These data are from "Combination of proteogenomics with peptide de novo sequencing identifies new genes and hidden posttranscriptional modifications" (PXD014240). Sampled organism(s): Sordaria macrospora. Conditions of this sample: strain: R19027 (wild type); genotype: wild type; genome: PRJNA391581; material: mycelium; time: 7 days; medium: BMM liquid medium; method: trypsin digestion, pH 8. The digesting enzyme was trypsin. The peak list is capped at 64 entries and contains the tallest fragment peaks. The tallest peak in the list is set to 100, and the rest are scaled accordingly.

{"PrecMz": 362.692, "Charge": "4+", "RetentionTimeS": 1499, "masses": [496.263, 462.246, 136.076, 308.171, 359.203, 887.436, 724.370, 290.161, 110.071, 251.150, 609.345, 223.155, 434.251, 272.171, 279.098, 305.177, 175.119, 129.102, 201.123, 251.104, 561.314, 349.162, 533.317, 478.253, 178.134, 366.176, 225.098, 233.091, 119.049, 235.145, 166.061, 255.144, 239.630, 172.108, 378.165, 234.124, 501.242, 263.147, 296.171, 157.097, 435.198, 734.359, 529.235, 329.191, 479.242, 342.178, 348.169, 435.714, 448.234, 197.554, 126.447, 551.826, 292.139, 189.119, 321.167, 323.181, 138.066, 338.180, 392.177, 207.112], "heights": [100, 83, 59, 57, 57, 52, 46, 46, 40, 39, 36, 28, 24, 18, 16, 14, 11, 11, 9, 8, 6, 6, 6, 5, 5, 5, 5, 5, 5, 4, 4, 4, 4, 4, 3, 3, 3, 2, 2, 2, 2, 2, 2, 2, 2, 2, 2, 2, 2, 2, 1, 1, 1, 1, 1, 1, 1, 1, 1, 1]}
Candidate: HIGPGVYDIHSPR
Estimated confidence: almost certain
Not ruled out: none
PTMs: none
Share of listed intensity explained: 91%
Bond coverage: 10 of 12
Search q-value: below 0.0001
Protein: 5-methyltetrahydropteroyltriglutamate--homocysteine S-methyltransferase (SMACR_05345, A0A8S8ZWH3)
Protein positions: 696-708
Precursor neutral mass: 1446.739 Da
Order not shown by the fragments: H1-I2, P4-G5
Fragment ions:
- 110.071: immonium H
- 129.102: internal GV-CO
- 136.076: immonium Y
- 157.097: internal GV
- 175.119: y1
- 223.155: a2
- 225.098: internal HS
- 239.630: y4-H2O^2
- 251.104: internal YD-CO
- 251.150: b2
- 255.144: y2-NH3
- 272.171: y2
- 279.098: internal YD
- 290.161: b3-H2O
- 296.171: y5-H2O^2
- 305.177: y5^2
- 308.171: b3
- 338.180: internal IHS
- 342.178: y3-NH3
- 359.203: y3
- 366.176: internal DIH
- 378.165: internal VYD
- 434.251: a5
- 462.246: b5
- 478.253: y4-H2O
- 496.263: y4
- 533.317: a6
- 561.314: b6
- 609.345: y5
- 724.370: b7
- 887.436: y7